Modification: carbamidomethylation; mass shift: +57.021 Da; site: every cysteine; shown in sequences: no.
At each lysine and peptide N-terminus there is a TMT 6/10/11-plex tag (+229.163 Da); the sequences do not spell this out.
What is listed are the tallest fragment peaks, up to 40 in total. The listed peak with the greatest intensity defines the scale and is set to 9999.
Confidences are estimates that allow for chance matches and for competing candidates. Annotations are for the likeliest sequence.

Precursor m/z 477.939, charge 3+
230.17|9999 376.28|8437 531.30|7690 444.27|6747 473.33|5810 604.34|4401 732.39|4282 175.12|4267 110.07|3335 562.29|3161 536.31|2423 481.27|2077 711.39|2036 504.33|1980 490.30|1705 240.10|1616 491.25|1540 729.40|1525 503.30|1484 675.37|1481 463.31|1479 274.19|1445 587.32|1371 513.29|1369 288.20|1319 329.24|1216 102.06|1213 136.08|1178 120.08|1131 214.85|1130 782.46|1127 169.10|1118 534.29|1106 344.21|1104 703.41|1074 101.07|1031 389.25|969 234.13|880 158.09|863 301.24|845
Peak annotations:
y1-17	158.09
y1	175.12
whole tag	230.17
y2	288.20
a1	301.24
b1	329.24
y3	389.25
b2	444.27
y4	490.30
a3	503.30
b3-18	513.29
b3	531.30
y5-17	587.32
y5	604.34
y6	703.41
b5-18	711.39
b5	729.40
Putative peptide: VDSPTVNTTLR, probability 99%
Protein's organism: Homo sapiens

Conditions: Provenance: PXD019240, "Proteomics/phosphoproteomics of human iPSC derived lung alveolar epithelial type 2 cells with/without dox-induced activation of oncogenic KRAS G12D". The sample is from Homo sapiens. The digest was prepared with trypsin. Instrument | Q Exactive HF-X. Note that fragments of known charge are reported as if singly charged.